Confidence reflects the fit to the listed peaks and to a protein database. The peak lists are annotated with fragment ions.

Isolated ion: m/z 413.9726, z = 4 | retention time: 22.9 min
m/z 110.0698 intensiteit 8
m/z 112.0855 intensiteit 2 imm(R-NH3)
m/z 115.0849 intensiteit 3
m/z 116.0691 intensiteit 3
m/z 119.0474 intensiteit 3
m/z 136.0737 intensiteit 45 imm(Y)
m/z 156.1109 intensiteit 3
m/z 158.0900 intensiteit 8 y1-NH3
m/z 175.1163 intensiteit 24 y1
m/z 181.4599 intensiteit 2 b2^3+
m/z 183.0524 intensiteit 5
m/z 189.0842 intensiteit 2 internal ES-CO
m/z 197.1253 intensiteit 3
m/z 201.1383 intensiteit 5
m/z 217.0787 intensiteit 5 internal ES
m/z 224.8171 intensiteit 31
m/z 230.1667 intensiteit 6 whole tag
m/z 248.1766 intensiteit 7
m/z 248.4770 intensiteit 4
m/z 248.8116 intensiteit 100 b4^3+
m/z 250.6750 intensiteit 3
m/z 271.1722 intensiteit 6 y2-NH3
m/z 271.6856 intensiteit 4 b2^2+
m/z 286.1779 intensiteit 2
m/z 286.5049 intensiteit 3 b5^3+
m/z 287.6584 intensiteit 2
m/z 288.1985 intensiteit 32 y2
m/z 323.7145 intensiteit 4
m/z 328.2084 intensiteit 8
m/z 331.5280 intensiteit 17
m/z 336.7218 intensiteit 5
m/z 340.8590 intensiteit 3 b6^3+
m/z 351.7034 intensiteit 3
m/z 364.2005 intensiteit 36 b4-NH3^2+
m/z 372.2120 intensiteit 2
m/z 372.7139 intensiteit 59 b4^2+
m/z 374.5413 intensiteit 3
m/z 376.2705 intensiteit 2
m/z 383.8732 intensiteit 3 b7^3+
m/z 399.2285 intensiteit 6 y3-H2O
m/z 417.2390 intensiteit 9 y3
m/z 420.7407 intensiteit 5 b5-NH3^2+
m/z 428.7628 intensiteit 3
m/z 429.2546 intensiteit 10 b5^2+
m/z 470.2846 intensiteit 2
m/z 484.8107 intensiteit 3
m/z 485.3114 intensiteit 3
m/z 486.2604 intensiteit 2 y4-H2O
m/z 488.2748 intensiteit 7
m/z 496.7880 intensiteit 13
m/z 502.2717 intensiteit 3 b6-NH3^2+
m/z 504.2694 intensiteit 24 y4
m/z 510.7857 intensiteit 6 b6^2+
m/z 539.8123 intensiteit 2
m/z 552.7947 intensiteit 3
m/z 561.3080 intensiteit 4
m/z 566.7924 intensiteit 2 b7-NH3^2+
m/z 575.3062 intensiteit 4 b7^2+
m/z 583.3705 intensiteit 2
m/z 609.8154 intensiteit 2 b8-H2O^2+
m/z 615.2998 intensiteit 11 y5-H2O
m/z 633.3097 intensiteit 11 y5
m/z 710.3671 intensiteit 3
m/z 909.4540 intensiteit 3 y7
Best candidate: (tmt)-RRSDLYESELR
Probability: 0.99
Mods: a TMT 6/10/11-plex tag on the N-terminus | Chemical formula: C67[13C]4H118N21[15N]O23 | Monoisotopic mass: 1651.8845 Da | Error: -14.0 ppm | Intensity explained: 72% | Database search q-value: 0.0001 | Species: Mus musculus

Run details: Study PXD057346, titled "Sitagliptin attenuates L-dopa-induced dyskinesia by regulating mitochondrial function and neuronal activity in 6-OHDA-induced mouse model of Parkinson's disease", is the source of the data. The sample is from Mus musculus. Striatal proteins digested on S-Trap with trypsin/LysC, TMT 11-plex labelled, pooled, high-pH reversed-phase fractionated into 24 fractions; nanoLC on C18 with Orbitrap Exploris 240 plus FAIMS Pro (CV -45/-60), HCD MS/MS. Sample conditions: run type: fraction series; material: striatum; mixed conditions: vehicle + L-dopa and sitagliptin + L-dopa; fraction: fraction 01. enzyme=trypsin. Which instrument and fragmentation? Orbitrap Exploris 240 and HCD.